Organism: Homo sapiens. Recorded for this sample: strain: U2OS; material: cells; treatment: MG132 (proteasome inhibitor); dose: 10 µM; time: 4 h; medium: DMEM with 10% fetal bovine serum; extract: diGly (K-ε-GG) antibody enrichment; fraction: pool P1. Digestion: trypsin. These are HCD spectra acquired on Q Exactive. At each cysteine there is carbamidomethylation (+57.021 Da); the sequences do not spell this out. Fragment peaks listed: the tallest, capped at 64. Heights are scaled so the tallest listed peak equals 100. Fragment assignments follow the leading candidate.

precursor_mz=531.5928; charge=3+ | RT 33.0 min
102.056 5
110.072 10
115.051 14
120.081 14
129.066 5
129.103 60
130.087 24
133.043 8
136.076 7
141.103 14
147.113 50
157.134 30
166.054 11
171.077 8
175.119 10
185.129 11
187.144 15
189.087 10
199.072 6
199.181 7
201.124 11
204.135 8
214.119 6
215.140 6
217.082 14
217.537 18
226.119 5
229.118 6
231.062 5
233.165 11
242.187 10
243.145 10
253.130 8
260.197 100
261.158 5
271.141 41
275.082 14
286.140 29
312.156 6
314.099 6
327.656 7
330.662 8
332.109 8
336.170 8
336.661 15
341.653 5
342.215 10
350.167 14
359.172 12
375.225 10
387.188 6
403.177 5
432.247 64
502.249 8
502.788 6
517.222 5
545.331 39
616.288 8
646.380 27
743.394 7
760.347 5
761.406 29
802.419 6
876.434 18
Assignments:
147.113: y1+ +K
260.197: y2+ +L
375.225: y3+ +D
432.247: y4+ +G
545.331: y5+ +I
646.380: y6+ +T
761.406: y7+ +D
876.434: y8+ +D
342.215: b2+ +VK[GG]
502.249: b3+ +C
616.288: b4+ +N
359.172: b5++ +T
129.103: y1-H2O+
130.087: y1-NH3+
242.187: y2-H2O+
743.394: y7-H2O+
350.167: b5-H2O++
187.144: internal-TI-CO
189.087: internal-TD-CO
199.072: internal-TD-H2O
201.124: internal-DL-CO
215.140: internal-TI
217.082: internal-TD
229.118: internal-DL
231.062: internal-DD
275.082: internal-CN
286.140: internal-IGD
314.099: internal-TDD-H2O
332.109: internal-TDD
387.188: internal-DTIG
403.177: internal-K[GG]C
517.222: internal-K[GG]CN
133.043: imm. C(cam)
Sequence: VK[GG]CNTDDTIGDLK (near certain)
Modified residues: a diglycine remnant of ubiquitin on K2
Formula: C64H109N19O26S
Error: +3.4 ppm
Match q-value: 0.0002
Protein: Ubiquitin-like protein 5 (UBL5, Q9BZL1)
Protein positions: 16-28
Observed mass: 1591.757 Da
Order not shown by the fragments: V1-K2